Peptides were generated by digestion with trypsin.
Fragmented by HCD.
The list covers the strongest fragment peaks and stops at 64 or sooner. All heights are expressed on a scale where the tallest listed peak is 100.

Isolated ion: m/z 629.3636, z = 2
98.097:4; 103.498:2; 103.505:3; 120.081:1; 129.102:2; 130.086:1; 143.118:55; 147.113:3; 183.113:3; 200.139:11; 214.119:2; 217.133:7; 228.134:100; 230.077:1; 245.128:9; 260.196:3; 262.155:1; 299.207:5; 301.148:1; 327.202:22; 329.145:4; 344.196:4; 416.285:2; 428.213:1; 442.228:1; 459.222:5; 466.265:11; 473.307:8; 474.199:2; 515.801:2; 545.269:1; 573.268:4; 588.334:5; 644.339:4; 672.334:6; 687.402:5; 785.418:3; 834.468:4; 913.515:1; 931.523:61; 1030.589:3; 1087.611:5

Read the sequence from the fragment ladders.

Given a precursor m/z of 629.3636 and a charge of 2+, the neutral mass equals 1256.713 Da.

y ladder (C-terminus first), start = water + proton (19.018):
y1 147.113: +128.095 = K
y2 260.196: +113.083 = L/I
y? 416.285: +156.089 = possibly R, or G + V
y? 473.307: +57.022 = G
y? 588.334: +115.027 = D
y? 687.402: +99.068 = V
y? 834.468: +147.066 = F
y? 931.523: +97.055 = P
y? 1030.589: +99.066 = V
y? 1087.611: +57.022 = G
Spacing between the final y ion and MH+: 170.11 = L/I with the terminal +57.02

Here is the b series, read from the N-terminus and starting from a proton (1.007):
b2 228.134: +227.127 = possibly A + R, or L/I + N, or Q + V
b3 327.202: +99.068 = V
b? 785.418: +458.216 = an open gap

What the steps support is (+57.02)-LGVPFVDG[gap 156.089]LK; they leave the rest open. Each L may be isoleucine.

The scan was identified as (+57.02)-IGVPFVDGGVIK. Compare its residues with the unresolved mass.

The gap of 156.089 is GV, calculated 156.090.
Peptide mass: 1256.713 Da (calculated).

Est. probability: 0.85
Identified fragments: 120.081 (immonium F), 129.102 (y1-H2O+), 130.086 (y1-NH3+), 143.118 (a1+), 147.113 (y1+), 200.139 (a2+), 214.119 (internal GGV), 217.133 (internal PF-CO), 228.134 (b2+), 230.077 (internal DGG), 245.128 (internal PF), 260.196 (y2+), 299.207 (a3+), 327.202 (b3+), 329.145 (internal VDGG), 344.196 (internal VPF), 416.285 (y4+), 459.222 (internal PFVD), 466.265 (y9++), 473.307 (y5+), 515.801 (y10++), 573.268 (internal PFVDGG), 588.334 (y6+), 687.402 (y7+), 785.418 (b7+), 834.468 (y8+), 913.515 (y9-H2O+), 931.523 (y9+), 1030.589 (y10+), 1087.611 (y11+)